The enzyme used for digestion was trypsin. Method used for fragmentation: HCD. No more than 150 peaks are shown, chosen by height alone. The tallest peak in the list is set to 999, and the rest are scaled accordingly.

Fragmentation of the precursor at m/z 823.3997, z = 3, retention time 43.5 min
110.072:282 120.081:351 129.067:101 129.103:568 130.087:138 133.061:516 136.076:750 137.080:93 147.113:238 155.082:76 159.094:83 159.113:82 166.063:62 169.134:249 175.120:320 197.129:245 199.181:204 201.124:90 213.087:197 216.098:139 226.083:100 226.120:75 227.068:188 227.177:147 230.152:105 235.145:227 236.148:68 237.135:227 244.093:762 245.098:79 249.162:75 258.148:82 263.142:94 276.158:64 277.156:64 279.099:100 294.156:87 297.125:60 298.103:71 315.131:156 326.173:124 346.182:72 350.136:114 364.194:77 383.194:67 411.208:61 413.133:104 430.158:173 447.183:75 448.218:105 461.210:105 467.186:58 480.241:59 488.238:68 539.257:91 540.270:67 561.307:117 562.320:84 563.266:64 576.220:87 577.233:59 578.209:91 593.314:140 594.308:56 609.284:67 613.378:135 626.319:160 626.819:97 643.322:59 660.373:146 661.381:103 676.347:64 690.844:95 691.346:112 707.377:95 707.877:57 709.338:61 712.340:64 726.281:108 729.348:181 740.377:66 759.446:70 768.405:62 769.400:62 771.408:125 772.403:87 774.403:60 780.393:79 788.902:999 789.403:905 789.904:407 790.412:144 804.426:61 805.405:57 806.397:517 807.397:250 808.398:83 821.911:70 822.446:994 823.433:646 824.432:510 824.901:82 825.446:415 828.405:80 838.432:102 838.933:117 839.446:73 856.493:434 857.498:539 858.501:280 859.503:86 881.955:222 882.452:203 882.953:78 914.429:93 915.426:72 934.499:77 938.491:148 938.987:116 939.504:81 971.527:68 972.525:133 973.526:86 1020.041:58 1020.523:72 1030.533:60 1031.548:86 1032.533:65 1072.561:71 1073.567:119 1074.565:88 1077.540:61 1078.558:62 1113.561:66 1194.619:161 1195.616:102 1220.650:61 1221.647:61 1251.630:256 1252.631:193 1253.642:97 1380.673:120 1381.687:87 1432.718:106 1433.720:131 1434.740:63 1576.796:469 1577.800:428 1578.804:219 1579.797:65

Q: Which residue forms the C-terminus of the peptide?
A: Y, that is, tyrosine.

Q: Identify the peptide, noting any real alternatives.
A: DQADYISVPVEGPYKPAHYRY - 0.99

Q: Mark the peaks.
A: 110.072 (immonium H), 136.076 (immonium Y), 137.080 (immonium Y M+1), 216.098 (a2), 226.083 (b2-H2O), 227.068 (b2-NH3), 244.093 (b2), 245.098 (b2 M+1), 297.125 (b3-H2O), 298.103 (b3-NH3), 315.131 (b3), 326.173 (int. PVE), 350.136 (int. ADY), 383.194 (int. PVEG), 413.133 (b4-NH3), 430.158 (b4), 626.319 (y10^2), 626.819 (y10^2 M+1), 690.844 (y11^2), 691.346 (y11^2 M+1), 709.338 (y5), 740.377 (y12^2), 780.393 (y13-NH3^2), 788.902 (y13^2), 789.403 (y13^2 M+1), 789.904 (y13^2 M+2), 790.412 (y13^2 M+3), 806.397 (y6), 807.397 (y6 M+1), 808.398 (y6 M+2), 838.432 (y14^2), 838.933 (y14^2 M+1), 881.955 (y15^2), 882.452 (y15^2 M+1), 882.953 (y15^2 M+2), 934.499 (y7), 938.491 (y16^2), 938.987 (y16^2 M+1), 1077.540 (y18^2), 1194.619 (y9), 1195.616 (y9 M+1), 1251.630 (y10), 1252.631 (y10 M+1), 1253.642 (y10 M+2), 1380.673 (y11), 1381.687 (y11 M+1), 1576.796 (y13), 1577.800 (y13 M+1), 1578.804 (y13 M+2), 1579.797 (y13 M+3)

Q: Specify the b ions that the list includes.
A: b2, b3 and b4.